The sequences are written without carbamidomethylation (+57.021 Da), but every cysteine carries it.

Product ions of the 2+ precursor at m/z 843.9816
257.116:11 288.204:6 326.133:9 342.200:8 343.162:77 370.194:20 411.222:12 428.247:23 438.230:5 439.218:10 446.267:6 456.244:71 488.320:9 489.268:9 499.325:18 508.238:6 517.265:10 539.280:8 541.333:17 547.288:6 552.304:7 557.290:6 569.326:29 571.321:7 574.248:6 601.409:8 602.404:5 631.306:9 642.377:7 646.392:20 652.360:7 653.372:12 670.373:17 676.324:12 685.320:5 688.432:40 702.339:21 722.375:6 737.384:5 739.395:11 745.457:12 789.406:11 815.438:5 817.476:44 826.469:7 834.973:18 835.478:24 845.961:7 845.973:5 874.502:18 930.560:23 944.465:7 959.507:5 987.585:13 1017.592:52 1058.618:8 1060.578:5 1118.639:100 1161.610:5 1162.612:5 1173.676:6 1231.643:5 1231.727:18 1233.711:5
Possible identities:
1) LNDLLTSLESLSLLR (98%)
Monoisotopic mass: 1685.9564 Da
Mass error: -4.6 ppm
Bond coverage: 10 of 14
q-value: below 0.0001
Marked peaks:
257.116 11 none
288.204 6 y2
326.133 9 b3-NH3
342.200 8 int. DLL
343.162 77 b3
370.194 20 none
411.222 12 none
428.247 23 a4
438.230 5 b4-H2O
439.218 10 b4-NH3
446.267 6 none
456.244 71 b4
488.320 9 y4
489.268 9 none
499.325 18 none
508.238 6 none
517.265 10 none
539.280 8 none
541.333 17 a5
547.288 6 none
552.304 7 b5-NH3
557.290 6 none
569.326 29 b5
571.321 7 none
574.248 6 none
601.409 8 y5
602.404 5 none
631.306 9 none
642.377 7 a6
646.392 20 none
652.360 7 b6-H2O
653.372 12 none
670.373 17 b6
676.324 12 none
685.320 5 none
688.432 40 y6
702.339 21 none
722.375 6 none
737.384 5 none
739.395 11 b7-H2O
745.457 12 none
789.406 11 none
815.438 5 none
817.476 44 y7
826.469 7 none
834.973 18 precursor-H2O^2+
835.478 24 precursor-NH3^2+
845.961 7 none
845.973 5 none
874.502 18 none
930.560 23 y8
944.465 7 none
959.507 5 none
987.585 13 none
1017.592 52 y9
1058.618 8 none
1060.578 5 none
1118.639 100 y10
1161.610 5 none
1162.612 5 none
1173.676 6 none
1231.643 5 none
1231.727 18 y11
1233.711 5 none

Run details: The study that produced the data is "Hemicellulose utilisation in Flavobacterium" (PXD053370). Origin (species): Flavobacterium sp. F52. Experimental condition: strain: DSM2064 (UW101); material: whole cells; medium: minimal A medium with xyloglucan. The protein sample was treated with trypsin for digestion. Spectra from Orbitrap Fusion.